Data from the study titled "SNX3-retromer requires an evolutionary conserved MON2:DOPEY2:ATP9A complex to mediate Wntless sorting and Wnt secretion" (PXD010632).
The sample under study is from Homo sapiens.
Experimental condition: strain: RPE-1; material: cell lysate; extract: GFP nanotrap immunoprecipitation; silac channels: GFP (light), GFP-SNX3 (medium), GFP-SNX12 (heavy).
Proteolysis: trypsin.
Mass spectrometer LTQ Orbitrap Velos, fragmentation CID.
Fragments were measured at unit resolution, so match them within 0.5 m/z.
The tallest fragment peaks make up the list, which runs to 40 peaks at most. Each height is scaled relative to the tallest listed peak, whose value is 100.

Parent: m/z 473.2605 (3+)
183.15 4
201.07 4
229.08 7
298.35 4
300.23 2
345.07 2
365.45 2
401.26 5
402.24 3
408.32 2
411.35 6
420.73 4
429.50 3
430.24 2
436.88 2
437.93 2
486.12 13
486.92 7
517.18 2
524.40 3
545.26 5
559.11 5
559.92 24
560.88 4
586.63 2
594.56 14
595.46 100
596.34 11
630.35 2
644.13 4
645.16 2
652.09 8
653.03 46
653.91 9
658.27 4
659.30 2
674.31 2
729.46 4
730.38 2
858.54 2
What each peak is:
545.26  y4
658.27  y5 +L
729.46  y6 +A
858.54  y7 +E
486.12  y8²⁺ +I
559.92  y9²⁺ +F
595.46  y10²⁺ +A
653.03  y11²⁺ +D
229.08  b2 +LD
300.23  b3 +A
201.07  a2
659.30  y5 M+1
730.38  y6 M+1
Proposed peptides:
1) LDAFIEALHQEK(+4) | 99%
Molecular formula: C64H96[2H]4N16O20; Cleavages seen: 8 of 11; Organism: Homo sapiens; Order not shown by the fragments: H9-K12